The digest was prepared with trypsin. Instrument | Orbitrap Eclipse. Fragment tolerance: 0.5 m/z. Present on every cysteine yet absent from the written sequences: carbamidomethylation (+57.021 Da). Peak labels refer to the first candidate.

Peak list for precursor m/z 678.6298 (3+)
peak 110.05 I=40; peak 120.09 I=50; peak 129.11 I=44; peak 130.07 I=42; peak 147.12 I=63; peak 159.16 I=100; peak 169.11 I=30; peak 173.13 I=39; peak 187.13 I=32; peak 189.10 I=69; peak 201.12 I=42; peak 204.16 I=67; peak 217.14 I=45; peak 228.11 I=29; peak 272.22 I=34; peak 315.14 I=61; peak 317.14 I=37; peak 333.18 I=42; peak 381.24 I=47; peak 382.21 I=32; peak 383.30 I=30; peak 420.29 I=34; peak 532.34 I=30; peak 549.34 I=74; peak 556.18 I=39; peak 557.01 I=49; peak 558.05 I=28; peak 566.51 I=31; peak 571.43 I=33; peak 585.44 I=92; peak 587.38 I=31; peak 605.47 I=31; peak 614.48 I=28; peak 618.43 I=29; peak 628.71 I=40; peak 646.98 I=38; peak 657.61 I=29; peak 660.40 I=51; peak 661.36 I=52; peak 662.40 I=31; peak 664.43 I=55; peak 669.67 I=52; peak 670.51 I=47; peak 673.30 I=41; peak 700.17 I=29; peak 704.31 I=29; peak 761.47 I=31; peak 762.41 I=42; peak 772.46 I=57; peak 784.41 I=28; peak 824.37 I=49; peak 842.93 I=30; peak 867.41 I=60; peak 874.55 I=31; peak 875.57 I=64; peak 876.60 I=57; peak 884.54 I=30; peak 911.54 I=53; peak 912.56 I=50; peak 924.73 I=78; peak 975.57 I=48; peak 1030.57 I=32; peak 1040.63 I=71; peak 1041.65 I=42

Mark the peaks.
y1 +K at 147.12, y3 +SV at 333.18, y4 +S at 420.29, y5 +E at 549.34, y7 +FQ at 824.37, y8 +S at 911.54, y9 +E at 1040.63, b2 +SE at 217.14, b5 +WQS at 618.43, y1-H2O at 129.11, y2-H2O at 228.11, y5-NH3 at 532.34, a2 at 189.10, y12-H2O++ or y12-NH3++ at 700.17, imm F at 120.09, imm W at 159.16, y9 isotope at 1041.65

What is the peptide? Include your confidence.
SEWQSM(+15.99)TQESFQESSVK, secure

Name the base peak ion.
m/z 159.16: imm W, the immonium ion of tryptophan.

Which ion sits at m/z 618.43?
m/z 618.43 = b5; the first 5 residues (SEWQS), charge 1+.

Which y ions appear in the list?
y1, y3, y4, y5, y7, y8 and y9.

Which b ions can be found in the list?
b2 and b5.